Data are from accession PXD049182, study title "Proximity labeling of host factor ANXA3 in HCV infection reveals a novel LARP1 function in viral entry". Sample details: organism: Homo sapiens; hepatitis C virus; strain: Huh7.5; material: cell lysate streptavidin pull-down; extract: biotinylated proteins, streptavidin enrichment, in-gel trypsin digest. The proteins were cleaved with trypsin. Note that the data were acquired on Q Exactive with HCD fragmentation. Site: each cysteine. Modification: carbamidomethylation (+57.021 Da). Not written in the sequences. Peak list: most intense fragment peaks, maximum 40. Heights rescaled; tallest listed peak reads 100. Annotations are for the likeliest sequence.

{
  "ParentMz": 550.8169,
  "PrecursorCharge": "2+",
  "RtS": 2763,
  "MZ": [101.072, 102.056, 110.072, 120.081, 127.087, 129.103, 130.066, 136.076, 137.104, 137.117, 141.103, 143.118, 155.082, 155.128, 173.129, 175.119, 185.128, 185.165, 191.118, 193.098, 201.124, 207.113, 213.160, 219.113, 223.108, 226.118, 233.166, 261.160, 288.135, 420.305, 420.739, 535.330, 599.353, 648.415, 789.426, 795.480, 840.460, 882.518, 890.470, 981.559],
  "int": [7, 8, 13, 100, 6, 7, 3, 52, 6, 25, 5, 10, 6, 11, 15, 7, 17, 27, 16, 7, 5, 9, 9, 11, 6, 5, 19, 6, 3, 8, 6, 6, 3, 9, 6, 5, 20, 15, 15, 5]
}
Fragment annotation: 120.081 Imm-F; 185.128 y1; 191.118 a2; 219.113 b2; 288.135 b3-H2O; 420.305 y3; 535.330 y4; 648.415 y5; 795.480 y6; 882.518 y7
Candidates, best first:
1. FASFIDK(+8)VR(+10) (very strong, 99%)
Modified residues: a heavy SILAC label on K7 and a heavy SILAC label on R9 | Theoretical neutral mass: 1099.6145 Da | Backbone bonds with an ion: 6 of 8 | Observed mass: 1099.619 Da | Residues whose order the peaks leave open: F1-A2, K7-V8